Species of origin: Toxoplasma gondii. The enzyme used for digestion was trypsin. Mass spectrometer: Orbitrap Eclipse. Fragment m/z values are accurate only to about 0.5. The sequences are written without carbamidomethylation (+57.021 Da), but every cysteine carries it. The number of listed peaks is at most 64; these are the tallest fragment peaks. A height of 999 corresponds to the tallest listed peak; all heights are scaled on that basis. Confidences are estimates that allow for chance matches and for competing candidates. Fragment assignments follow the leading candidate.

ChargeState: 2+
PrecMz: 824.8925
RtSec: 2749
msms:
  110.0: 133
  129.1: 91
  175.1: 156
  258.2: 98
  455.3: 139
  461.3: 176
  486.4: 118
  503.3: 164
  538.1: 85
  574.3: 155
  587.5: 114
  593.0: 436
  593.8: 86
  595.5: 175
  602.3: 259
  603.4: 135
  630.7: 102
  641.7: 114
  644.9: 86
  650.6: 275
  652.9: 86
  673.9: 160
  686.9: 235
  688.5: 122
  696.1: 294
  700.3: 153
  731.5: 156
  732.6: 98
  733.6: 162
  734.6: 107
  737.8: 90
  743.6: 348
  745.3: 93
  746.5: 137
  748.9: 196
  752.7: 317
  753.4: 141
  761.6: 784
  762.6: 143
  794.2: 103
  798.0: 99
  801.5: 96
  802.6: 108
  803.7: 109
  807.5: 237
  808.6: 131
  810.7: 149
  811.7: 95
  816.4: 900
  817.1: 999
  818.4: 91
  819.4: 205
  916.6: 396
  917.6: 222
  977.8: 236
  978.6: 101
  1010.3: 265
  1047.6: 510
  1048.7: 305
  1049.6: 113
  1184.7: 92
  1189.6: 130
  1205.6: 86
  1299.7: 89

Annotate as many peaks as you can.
{"y1": 175.1, "y5": 503.3, "y7": 731.5, "y8": 802.6, "y9": 916.6, "y10": 1047.6, "y11": 1184.7, "y11^2+": 593.0, "y12": 1299.7, "y12^2+": 650.6, "y13^2+": 700.3, "y14^2+": 743.6, "b6": 733.6, "y5-17": 486.4, "a5": 574.3, "b5 or y6": 602.3, "parent-18^2+": 816.4, "imm(H)": 110.0, "y9 isotope": 917.6, "y10 isotope": 1048.7}

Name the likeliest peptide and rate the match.
  YSVDHMNAEVGSIAR (0.99)

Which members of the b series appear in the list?
b6.